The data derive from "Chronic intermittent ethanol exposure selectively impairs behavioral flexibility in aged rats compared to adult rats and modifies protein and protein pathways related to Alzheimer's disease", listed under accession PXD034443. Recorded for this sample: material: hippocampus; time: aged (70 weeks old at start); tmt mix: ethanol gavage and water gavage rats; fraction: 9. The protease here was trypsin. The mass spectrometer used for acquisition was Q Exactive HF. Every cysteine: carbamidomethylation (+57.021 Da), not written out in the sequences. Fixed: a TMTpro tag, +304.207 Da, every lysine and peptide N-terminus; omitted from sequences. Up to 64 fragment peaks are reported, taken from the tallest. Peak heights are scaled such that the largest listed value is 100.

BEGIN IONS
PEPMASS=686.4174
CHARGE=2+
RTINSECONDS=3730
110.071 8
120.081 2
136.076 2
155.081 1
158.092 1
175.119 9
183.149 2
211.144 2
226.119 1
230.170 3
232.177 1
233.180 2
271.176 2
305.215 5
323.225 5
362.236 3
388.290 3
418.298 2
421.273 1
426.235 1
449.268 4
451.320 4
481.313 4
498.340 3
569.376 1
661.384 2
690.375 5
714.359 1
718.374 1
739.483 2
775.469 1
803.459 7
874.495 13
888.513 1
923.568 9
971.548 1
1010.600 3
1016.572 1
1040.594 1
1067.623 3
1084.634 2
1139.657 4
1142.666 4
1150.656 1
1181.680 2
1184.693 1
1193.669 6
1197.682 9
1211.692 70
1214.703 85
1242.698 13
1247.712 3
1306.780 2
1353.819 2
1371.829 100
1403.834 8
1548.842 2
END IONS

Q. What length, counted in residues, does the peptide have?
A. It contains 11 residues.

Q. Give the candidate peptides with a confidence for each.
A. GSPSGLAPILR
Conf.: very strong

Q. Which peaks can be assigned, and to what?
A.
y1: 175.119
y4: 498.340
y5: 569.376
y7: 739.483
y9: 923.568
y10: 1010.600
b1: 362.236
b2: 449.268
b5: 690.375
b6: 803.459
b7: 874.495
b8: 971.548
b9: 1084.634
y1-NH3: 158.092
y2-NH3: 271.176
y4-NH3: 481.313
a2: 421.273
a6: 775.469
precursor: 1371.829
intact tag: 305.215